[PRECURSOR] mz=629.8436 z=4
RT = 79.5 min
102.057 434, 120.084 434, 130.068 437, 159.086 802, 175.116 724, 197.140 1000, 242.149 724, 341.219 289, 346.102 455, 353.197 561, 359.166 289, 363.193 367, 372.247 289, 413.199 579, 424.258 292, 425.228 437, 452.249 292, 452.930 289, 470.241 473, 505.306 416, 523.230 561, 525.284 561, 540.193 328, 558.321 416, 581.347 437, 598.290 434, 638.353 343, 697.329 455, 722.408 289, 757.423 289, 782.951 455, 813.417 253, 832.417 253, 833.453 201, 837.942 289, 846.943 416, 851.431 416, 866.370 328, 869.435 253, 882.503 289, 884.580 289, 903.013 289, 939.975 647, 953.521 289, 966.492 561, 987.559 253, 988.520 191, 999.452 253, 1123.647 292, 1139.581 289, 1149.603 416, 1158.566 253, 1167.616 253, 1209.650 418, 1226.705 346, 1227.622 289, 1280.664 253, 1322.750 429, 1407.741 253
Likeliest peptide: QLVSLPWEGLALSRDEPVLHTR (prob. 0.90)
Elemental formula: C113H182N32O33; Precursor error: -3.7 ppm; Explained intensity: 18%; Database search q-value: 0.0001; Protein: Nicotinate phosphoribosyltransferase (Cgl2517, Q8NMP9); Position in protein: 417-438; Neutral mass: 2515.345 Da; Residues the ladder does not order: Q1-L2, S4-L5, P6-W7, G9-L12, S13-R14, E16-T21
Annotated peaks: 175.116 is y1, 242.149 is b2, 966.492 is y8, 1209.650 is y10, 846.943 is y15²⁺, 341.219 is b3, 837.942 is y15-H2O²⁺, 953.521 is b8, 833.453 is b15²⁺, 988.520 is y17²⁺

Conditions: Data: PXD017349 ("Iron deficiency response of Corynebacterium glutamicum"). The sample derives from Corynebacterium glutamicum ATCC 13032. Sample details: strain: ATCC 13032; genotype: wild type; material: cells; medium: glucose minimal medium; time: late exponential phase; treatment: regular iron; dose: 36 µM iron. For digestion, trypsin was used. Data were collected on TripleTOF 6600.